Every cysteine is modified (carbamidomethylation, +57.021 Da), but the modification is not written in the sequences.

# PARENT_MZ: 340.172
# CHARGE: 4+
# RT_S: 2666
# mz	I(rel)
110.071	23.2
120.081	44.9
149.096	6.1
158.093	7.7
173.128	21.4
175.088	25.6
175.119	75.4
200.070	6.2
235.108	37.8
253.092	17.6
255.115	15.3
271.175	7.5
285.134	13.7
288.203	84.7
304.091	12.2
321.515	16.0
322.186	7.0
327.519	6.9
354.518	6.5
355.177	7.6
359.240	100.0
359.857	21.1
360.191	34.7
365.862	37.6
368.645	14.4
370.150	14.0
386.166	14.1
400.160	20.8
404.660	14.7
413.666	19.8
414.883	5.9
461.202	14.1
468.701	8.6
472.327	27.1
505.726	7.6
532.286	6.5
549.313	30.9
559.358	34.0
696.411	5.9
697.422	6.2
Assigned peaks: 175.119 [y1+ +R], 288.203 [y2+ +I], 359.240 [y3+ +A], 472.327 [y4+ +L], 559.358 [y5+ +S], 696.411 [y6+ +H], 327.519 [y8+++ +HF], 365.862 [y9+++ +D], 414.883 [y10+++ +F], 400.160 [b6++], 158.093 [y1-NH3+], 271.175 [y2-NH3+], 235.108 [a2+], 253.092 [int. DH], 285.134 [int. HF], 110.071 [imm H], 120.081 [imm F]
Sequence: DFDHFHSLAIR
Certainty: near certain
PTMs: none
Molecular formula: C62H88N18O17
Theoretical neutral mass: 1356.6575 Da
Bond coverage: 9 of 10
Taxon: Homo sapiens
Order not shown by the fragments: H4-F5

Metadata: Taxon: Homo sapiens. Tandem mass spectra were obtained by HCD.